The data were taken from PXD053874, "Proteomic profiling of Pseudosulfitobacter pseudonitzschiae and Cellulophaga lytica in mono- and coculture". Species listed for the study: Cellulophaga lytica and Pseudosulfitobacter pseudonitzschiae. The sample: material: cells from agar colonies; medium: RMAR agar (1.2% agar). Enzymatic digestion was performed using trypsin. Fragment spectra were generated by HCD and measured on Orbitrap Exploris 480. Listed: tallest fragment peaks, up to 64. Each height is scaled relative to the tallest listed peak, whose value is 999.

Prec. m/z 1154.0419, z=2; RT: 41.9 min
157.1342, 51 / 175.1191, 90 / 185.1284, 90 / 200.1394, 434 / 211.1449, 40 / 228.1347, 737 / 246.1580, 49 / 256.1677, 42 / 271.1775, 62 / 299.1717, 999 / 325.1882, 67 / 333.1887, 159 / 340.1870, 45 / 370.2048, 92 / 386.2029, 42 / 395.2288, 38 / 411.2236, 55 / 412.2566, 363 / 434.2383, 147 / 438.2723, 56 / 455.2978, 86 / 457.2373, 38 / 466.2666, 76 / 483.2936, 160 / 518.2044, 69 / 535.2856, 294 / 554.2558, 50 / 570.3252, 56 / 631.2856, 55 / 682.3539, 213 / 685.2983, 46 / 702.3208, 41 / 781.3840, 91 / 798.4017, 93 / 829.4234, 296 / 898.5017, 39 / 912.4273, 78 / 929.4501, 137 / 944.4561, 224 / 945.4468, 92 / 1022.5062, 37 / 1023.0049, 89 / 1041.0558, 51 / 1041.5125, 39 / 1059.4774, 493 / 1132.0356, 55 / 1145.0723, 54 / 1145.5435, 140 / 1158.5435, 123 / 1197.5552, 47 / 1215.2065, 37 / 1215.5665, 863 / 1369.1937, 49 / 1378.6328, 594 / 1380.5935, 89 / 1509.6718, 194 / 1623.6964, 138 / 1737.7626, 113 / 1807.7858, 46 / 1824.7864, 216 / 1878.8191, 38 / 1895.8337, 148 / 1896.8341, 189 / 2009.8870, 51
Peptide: NIALASNNMYGVDDFFTTSAR (high)
Calculated monoisotopic mass: 2306.0637 Da; Backbone bonds with an ion: 18 of 20; Organism: Cellulophaga lytica; Stretches of unproven order: N1-I2
Assignments: 175.1191 (y1) | 246.1580 (y2) | 333.1887 (y3) | 434.2383 (y4) | 535.2856 (y5) | 682.3539 (y6) | 829.4234 (y7) | 944.4561 (y8) | 1059.4774 (y9) | 1158.5435 (y10) | 1215.5665 (y11) | 1378.6328 (y12) | 1509.6718 (y13) | 1737.7626 (y15) | 1824.7864 (y16) | 1895.8337 (y17) | 228.1347 (b2) | 299.1717 (b3) | 412.2566 (b4) | 483.2936 (b5) | 570.3252 (b6) | 929.4501 (b9) | 1197.5552 (y11-H2O) | 395.2288 (b4-NH3) | 466.2666 (b5-NH3) | 781.3840 (b8-NH3) | 912.4273 (b9-NH3) | 200.1394 (a2) | 271.1775 (a3) | 455.2978 (a5) | 157.1342 (int. IA-CO) | 185.1284 (int. IA) | 256.1677 (int. ALA) | 386.2029 (int. LASN) | 1896.8341 (y17 13C)